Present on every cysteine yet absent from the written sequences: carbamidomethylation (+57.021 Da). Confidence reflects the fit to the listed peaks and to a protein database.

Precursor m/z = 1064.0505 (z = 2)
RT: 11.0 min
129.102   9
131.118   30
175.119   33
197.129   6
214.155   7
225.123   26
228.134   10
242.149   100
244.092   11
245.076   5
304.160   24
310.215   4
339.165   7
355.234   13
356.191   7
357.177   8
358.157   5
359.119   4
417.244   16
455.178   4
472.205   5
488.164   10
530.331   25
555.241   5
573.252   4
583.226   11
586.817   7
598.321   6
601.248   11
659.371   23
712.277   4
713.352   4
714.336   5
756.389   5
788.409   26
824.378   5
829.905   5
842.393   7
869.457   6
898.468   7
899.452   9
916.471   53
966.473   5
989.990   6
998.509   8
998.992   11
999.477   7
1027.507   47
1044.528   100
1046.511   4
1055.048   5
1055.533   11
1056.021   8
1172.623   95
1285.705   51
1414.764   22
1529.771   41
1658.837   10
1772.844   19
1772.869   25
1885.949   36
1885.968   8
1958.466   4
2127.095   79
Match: LQLNEDELKQQEELIER
Confidence in the match: 99%
PTMs: none | Elemental formula: C90H151N25O34 | Cleavages seen: 15 of 16 | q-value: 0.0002 | Measured neutral mass: 2126.086 Da
Explained peaks: 175.119 is y_1, 214.155 is a_2, 225.123 is b_2-NH3, 228.134 is int LN, 242.149 is b_2, 244.092 is int NE, 245.076 is int ED, 304.160 is y_2, 339.165 is int LNE-H2O, 355.234 is b_3, 356.191 is int QLN, 357.177 is int LNE, 358.157 is int DEL, 359.119 is int NED, 417.244 is y_3, 472.205 is int LNED, 488.164 is int NEDE, 530.331 is y_4, 586.817 is y_9++, 598.321 is b_5, 659.371 is y_5, 713.352 is b_6, 756.389 is y_12-H2O++, 788.409 is y_6, 824.378 is b_7-H2O, 829.905 is y_13++, 842.393 is b_7, 898.468 is y_7-H2O, 899.452 is y_7-NH3, 916.471 is y_7, 998.509 is y_16-H2O++, 998.992 is y_16-NH3++, 1027.507 is y_8-NH3, 1044.528 is y_8, 1055.048 is precursor-H2O++, 1055.533 is precursor-NH3++, 1172.623 is y_9, 1285.705 is y_10, 1414.764 is y_11, 1529.771 is y_12, 1658.837 is y_13, 1772.869 is y_14, 1885.949 is y_15, 2127.095 is precursor

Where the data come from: The sample: material: cells. The enzyme used for digestion was trypsin. Acquisition was done on Orbitrap Fusion Lumos.